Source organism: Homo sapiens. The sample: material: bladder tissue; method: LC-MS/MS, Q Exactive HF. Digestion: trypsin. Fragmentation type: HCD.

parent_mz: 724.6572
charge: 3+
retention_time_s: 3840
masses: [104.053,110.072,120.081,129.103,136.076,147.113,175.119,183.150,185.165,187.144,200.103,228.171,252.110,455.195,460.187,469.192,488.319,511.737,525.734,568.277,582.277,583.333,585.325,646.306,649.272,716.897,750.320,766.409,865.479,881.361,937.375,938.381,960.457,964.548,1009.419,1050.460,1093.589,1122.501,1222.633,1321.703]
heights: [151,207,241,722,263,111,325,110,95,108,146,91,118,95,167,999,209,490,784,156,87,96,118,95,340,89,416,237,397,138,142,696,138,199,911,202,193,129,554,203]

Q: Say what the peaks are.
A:
mz,ion
104.053,M immonium
110.072,H immonium
175.119,y1
200.103,b2
460.187,b8-H2O++
469.192,b8++
525.734,b9++
582.277,b10++
646.306,b12++
649.272,y5
750.320,y6
881.361,y7
937.375,b8
938.381,y8
1009.419,y9
1050.460,b9
1122.501,y10

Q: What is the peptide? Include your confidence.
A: {"(carb)-GVMMHHSNLIAGMTGQC(cam)ER": "99%"}

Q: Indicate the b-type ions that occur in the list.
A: b2, b8, b9, b10 and b12.

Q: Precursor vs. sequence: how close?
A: Error +0.2 ppm vs. calculated m/z 724.6570.

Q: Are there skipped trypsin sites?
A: The peptide contains none.